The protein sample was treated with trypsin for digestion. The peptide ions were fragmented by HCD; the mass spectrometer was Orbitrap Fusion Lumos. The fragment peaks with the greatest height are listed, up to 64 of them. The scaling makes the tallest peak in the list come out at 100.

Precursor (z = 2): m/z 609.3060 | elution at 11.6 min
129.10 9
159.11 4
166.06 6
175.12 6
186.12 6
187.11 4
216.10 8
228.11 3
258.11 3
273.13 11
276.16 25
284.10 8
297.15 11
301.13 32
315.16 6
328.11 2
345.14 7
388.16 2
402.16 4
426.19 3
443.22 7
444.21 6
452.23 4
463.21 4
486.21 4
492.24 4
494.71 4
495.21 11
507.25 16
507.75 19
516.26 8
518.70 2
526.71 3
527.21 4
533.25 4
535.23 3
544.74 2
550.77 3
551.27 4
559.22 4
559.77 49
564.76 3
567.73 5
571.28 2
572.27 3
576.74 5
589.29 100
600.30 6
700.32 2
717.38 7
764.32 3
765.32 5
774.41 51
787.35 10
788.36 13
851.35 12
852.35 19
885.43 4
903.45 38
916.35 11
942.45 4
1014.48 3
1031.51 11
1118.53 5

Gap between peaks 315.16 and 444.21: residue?
The separation is 129.05, consistent with glutamate (E) at residue mass 129.04.

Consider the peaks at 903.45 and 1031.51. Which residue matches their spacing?
Difference 128.06, in line with glutamine (Q) (residue mass 128.06).

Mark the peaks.
m/z 175.12: y1 +R
m/z 276.16: y2 +T
m/z 492.24: y4 +SE
m/z 589.29: y5 +P
m/z 717.38: y6 +K
m/z 774.41: y7 +G
m/z 903.45: y8 +E
m/z 452.23: y8++
m/z 1031.51: y9 +Q
m/z 516.26: y9++
m/z 1118.53: y10 +S
m/z 559.77: y10++
m/z 187.11: b2 +VS
m/z 315.16: b3 +Q
m/z 444.21: b4 +E
m/z 942.45: b9
m/z 571.28: y5-H2O
m/z 572.27: y5-NH3
m/z 885.43: y8-H2O
m/z 443.22: y8-H2O++
m/z 1014.48: y9-NH3
m/z 507.25: y9-H2O++
m/z 507.75: y9-NH3++
m/z 550.77: y10-H2O++
m/z 297.15: b3-H2O
m/z 426.19: b4-H2O
m/z 463.21: b9-NH3++
m/z 159.11: a2
m/z 600.30: precursor-H2O++
m/z 186.12: internal GK
m/z 216.10: internal SQ
m/z 258.11: internal QE
m/z 345.14: internal SQE
m/z 402.16: internal SQEG
m/z 551.27: y10-H2O++ 13C

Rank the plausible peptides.
1. VSQEGKPSETR [99%]

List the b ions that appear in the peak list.
b2, b3, b4 and b9.